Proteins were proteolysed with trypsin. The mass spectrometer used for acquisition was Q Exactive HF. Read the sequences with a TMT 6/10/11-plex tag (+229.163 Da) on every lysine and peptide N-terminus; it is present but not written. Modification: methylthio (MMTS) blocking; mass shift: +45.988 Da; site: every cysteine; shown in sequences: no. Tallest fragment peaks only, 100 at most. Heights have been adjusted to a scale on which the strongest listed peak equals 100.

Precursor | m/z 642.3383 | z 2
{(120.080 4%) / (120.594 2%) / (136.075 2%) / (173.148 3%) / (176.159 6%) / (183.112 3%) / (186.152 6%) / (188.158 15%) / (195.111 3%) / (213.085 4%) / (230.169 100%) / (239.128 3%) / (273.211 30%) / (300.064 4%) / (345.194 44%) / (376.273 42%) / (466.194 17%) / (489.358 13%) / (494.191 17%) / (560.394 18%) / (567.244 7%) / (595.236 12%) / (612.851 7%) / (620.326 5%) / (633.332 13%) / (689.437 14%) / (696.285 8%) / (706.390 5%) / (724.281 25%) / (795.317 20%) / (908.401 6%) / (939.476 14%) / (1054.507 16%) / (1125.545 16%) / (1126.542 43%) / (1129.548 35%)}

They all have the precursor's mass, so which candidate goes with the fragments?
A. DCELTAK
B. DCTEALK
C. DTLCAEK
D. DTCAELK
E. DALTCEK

DCTEALK, listed as B. Matching the b and y ions to the spectrum gives 5 for A, 11 for B, 4 for C, 8 for D and 4 for E.

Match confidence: high, 99%
Fragment annotation:
- whole tag, 230.169
- b1, 345.194
- y1, 376.273
- b4, 724.281
- b5, 795.317
- y3, 560.394
- b2, 494.191
- a2, 466.194
- y6, 939.476
- y4, 689.437
- parent-H2O^2, 633.332
- y2, 489.358
- b3, 595.236
- a4, 696.285
- a3, 567.244
- b6, 908.401